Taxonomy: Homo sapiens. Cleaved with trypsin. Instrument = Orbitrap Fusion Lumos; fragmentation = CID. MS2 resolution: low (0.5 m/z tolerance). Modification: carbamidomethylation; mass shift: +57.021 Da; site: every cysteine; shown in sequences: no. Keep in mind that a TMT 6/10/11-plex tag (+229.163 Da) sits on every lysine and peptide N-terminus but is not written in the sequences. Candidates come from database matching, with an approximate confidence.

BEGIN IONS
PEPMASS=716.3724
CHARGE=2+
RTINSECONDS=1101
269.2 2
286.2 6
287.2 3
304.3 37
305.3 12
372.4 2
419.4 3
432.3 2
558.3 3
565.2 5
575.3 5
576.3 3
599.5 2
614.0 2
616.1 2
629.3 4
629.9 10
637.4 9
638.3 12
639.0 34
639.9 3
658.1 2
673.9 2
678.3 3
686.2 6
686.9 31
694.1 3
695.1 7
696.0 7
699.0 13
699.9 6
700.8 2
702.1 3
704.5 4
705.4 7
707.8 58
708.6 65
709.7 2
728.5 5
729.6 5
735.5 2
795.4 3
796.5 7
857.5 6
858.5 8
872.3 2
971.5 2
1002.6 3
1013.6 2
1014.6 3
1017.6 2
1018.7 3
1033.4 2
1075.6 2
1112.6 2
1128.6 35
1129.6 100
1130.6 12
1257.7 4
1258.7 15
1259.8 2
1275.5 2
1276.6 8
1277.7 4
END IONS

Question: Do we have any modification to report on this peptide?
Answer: No, none to report.

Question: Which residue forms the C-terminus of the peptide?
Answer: Arginine [R].

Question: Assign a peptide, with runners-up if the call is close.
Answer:
1. QIQEERDER 98%

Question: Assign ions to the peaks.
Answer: 286.2 y2-H2O, 304.3 y2, 419.4 y3, 558.3 y4-NH3, 575.3 y4, 576.3 y4 iso1, 599.5 b3, 704.5 y5, 707.8 prec-H2O^2+, 728.5 b4, 857.5 b5, 1013.6 b6, 1128.6 b7, 1257.7 b8

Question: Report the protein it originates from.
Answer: U2 snRNP-associated SURP motif-containing protein (U2SURP, O15042), residues 213 to 221.

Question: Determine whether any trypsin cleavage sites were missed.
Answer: 1, after R6.

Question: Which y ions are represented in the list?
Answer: y2, y3, y4 and y5.